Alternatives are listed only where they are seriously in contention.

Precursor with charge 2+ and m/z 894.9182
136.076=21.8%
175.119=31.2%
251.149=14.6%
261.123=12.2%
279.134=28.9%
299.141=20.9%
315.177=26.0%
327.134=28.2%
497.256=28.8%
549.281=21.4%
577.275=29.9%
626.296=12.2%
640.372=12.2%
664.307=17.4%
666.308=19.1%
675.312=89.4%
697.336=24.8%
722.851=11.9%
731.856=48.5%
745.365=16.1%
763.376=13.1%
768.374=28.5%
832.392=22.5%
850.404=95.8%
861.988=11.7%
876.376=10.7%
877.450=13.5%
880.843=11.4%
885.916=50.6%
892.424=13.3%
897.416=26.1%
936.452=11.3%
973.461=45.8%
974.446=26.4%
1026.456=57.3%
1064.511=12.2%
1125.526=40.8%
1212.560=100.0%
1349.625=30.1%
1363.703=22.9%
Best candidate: YYLHSLDEAAEHNAR
Confidence: secure
Mods: none
Bonds covered: 10 of 14
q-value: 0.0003
Stretches of unproven order: L6-D7, H12-A14
Annotation:
136.076=21.8% "Imm-Y"
175.119=31.2% "y1"
251.149=14.6% "int LH"
261.123=12.2% "?"
279.134=28.9% "?"
299.141=20.9% "a2"
315.177=26.0% "?"
327.134=28.2% "b2"
497.256=28.8% "y4"
549.281=21.4% "a4"
577.275=29.9% "b4"
626.296=12.2% "y5"
640.372=12.2% "?"
664.307=17.4% "b5"
666.308=19.1% "y12-H2O++"
675.312=89.4% "y12++"
697.336=24.8% "y6"
722.851=11.9% "y13-H2O++"
731.856=48.5% "y13++"
745.365=16.1% "?"
763.376=13.1% "?"
768.374=28.5% "y7"
832.392=22.5% "?"
850.404=95.8% "?"
861.988=11.7% "?"
876.376=10.7% "?"
877.450=13.5% "?"
880.843=11.4% "?"
885.916=50.6% "parent-H2O++"
892.424=13.3% "b7"
897.416=26.1% "y8"
936.452=11.3% "?"
973.461=45.8% "?"
974.446=26.4% "?"
1026.456=57.3% "?"
1064.511=12.2% "?"
1125.526=40.8% "y10"
1212.560=100.0% "y11"
1349.625=30.1% "y12"
1363.703=22.9% "?"

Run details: Protein cleavage by trypsin. Precursors were fragmented using HCD; instrument: Q Exactive.